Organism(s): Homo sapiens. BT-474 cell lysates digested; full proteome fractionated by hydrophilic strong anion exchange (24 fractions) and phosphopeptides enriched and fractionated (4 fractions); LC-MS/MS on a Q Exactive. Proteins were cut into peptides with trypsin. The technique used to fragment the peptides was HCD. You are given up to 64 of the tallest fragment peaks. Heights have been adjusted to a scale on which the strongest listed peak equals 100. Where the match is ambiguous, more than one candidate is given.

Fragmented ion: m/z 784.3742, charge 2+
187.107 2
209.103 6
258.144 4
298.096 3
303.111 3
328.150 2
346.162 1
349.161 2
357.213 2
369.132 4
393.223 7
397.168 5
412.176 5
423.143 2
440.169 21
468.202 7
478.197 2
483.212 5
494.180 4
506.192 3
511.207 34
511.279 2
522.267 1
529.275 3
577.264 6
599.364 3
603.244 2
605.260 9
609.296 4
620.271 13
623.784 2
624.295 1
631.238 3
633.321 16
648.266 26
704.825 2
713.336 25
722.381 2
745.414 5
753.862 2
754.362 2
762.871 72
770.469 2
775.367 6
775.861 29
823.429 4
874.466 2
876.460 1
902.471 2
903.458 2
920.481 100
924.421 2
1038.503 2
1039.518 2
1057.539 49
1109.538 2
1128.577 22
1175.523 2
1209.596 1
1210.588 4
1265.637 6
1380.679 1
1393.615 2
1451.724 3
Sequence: (+43.01)-VC(+57.02)HAHPTLSEAFR, probability 0.99
Modified residues: carbamylation on the N-terminus and carbamidomethylation on C2
Precursor error: -1.5 ppm
Organism: Homo sapiens
Precursor neutral mass: 1566.734 Da
Ion assignments: internal HA 209.103 | internal C(+57.02)H 298.096 | b2 303.111 | internal HAH 346.162 | internal C(+57.02)HA 369.132 | y3 393.223 | a3 412.176 | b3 440.169 | a4 483.212 | internal C(+57.02)HAH 506.192 | b4 511.207 | y4 522.267 | y9++ 529.275 | y5 609.296 | a5 620.271 | b11++ 623.784 | y11++ 633.321 | b5 648.266 | y12-NH3++ 704.825 | y12++ 713.336 | y6 722.381 | parent-H2O++ 775.367 | parent-NH3++ 775.861 | y7 823.429 | y8-H2O 902.471 | y8-NH3 903.458 | y8 920.481 | y9 1057.539 | y10 1128.577 | b10 1175.523 | y11 1265.637